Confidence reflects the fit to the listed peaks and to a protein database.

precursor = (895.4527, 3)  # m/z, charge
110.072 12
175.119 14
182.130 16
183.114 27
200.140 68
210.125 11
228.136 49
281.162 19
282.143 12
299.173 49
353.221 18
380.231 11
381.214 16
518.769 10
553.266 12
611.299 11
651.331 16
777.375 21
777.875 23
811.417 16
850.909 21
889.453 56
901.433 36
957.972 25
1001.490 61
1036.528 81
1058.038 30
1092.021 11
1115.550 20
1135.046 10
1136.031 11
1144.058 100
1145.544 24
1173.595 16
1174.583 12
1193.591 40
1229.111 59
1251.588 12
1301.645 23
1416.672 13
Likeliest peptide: QVAVGDLSLTFHDGAHPQSIYAAMR
Match confidence: 99%
Other candidates: n/a
Mods: none; Elemental formula: C118H182N34O36S; Calculated mass: 2683.3177 Da; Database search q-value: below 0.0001; Order taken from the database: Q1-V2, G14-A15, P17-Q18, S19-I20, Y21-M24
Assignments:
110.072 12 Imm-H
175.119 14 y1
182.130 16 ?
183.114 27 ?
200.140 68 a2
210.125 11 b2-H2O
228.136 49 b2
281.162 19 b3-H2O
282.143 12 b3-NH3
299.173 49 b3
353.221 18 ?
380.231 11 b4-H2O
381.214 16 b4-NH3
518.769 10 y9++
553.266 12 b6-NH3
611.299 11 y5
651.331 16 y12++
777.375 21 y14++
777.875 23 y14++ 13C
811.417 16 y7
850.909 21 y15++
889.453 56 precursor-H2O+++
901.433 36 y16++
957.972 25 y17++
1001.490 61 y18++
1036.528 81 y9
1058.038 30 y19++
1092.021 11 ?
1115.550 20 y20++
1135.046 10 y21-H2O++
1136.031 11 ?
1144.058 100 y21++
1145.544 24 ?
1173.595 16 y10
1174.583 12 ?
1193.591 40 y22++
1229.111 59 y23++
1251.588 12 ?
1301.645 23 y12
1416.672 13 y13

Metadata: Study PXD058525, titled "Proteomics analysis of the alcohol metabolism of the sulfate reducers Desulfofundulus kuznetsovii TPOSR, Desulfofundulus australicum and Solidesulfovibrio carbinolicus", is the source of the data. Label-free proteomics of sulfate-reducing bacteria grown on different alcohols as electron donors, with lactate as a non-alcohol control, to identify the alcohol dehydrogenases and aldehyde oxidoreductases used. Desulfofundulus kuznetsovii TPOSR was grown on methanol, ethanol, propanediols, butanol, pentanol and heptanol, with and without cobalt and vitamin B12. Desulfofundulus australicum and Solidesulfovibrio carbinolicus were grown on methanol, ethanol and lactate, in biological triplicates. Experimental condition: material: cells; genotype: wild type; treatment: electron donor: methanol; dose: 20 mM; medium: sulfate basal medium with cobalt and vitamin B12; time: mid-exponential phase. The digest was prepared with trypsin. Mass spectrometer Orbitrap Exploris 480, fragmentation HCD.